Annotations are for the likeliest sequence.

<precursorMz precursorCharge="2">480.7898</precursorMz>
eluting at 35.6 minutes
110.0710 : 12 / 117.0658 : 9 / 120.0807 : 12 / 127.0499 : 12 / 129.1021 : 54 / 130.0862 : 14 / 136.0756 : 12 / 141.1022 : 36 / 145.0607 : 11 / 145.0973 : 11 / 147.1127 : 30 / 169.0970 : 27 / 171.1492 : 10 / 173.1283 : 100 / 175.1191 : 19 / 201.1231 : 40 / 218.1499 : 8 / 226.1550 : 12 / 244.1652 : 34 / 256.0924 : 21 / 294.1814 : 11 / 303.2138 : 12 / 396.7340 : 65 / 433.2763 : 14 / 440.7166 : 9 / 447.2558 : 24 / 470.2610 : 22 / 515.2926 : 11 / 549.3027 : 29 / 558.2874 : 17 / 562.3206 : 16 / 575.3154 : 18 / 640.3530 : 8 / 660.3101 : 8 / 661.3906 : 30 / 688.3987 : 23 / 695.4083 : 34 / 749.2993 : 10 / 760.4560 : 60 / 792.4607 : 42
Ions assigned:
y1 +K: 147.11
y4 +TGK: 433.28
y5 +E: 562.32
y6 +V: 661.39
y7 +V: 760.46
b2 +TV: 201.12
y1-H2O: 129.10
y1-NH3: 130.09
a2: 173.13
Likeliest peptide: TVVVETGKK [secure, 99%]
Theoretical neutral mass: 959.5651 Da
Precursor mass error: -0.1 ppm
Matched intensity: 38%
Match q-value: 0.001
Source protein: TOX high mobility group box family member 4 (Tox4, Q8BU11)
Organism: Mus musculus

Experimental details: Sample species: Mus musculus. Peptides were generated by digestion with trypsin. Recorded with HCD fragmentation (instrument: Orbitrap Exploris 480).